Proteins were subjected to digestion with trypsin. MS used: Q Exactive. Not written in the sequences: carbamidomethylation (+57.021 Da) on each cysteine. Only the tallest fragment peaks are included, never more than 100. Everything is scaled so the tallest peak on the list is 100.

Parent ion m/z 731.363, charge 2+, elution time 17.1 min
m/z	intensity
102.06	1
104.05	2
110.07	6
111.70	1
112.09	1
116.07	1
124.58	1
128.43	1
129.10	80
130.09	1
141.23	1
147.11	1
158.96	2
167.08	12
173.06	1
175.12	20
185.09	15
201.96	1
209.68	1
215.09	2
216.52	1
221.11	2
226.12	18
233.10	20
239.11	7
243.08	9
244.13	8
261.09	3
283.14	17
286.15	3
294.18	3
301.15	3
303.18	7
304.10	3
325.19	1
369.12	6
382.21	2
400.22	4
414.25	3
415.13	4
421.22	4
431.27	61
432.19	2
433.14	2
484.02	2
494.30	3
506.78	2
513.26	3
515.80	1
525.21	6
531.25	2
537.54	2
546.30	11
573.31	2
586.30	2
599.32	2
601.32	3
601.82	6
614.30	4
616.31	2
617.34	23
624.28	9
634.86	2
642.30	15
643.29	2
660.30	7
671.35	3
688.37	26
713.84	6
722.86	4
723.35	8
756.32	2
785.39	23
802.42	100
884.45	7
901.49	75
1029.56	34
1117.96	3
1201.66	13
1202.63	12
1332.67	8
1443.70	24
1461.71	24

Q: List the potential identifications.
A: EMGDKVNAADKQR
How sure: 0.99

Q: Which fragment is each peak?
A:
802.42: y(7)
901.49: y(8)
431.27: y(3)
688.37: y(6)
1461.71: prec
617.34: y(5)
785.39: y(7)-NH3
233.10: a(2)
175.12: y(1)
642.30: b(6)-H2O
546.30: y(4)
243.08: b(2)-H2O
244.13: internal DK
1332.67: y(12)
303.18: y(2)
884.45: y(8)-NH3
660.30: b(6)
415.13: b(4)-H2O
400.22: internal GDKV
601.32: y(11)^2+
301.15: internal GDK
414.25: y(3)-NH3
671.35: y(6)-NH3
261.09: b(2)
286.15: y(2)-NH3
304.10: internal MGD
506.78: y(9)-NH3^2+
432.19: internal MGDK
433.14: b(4)
104.05: immonium M
102.06: a(1)
173.06: internal GD
112.09: immonium R-NH3

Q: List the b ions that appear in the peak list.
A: b2, b4 and b6.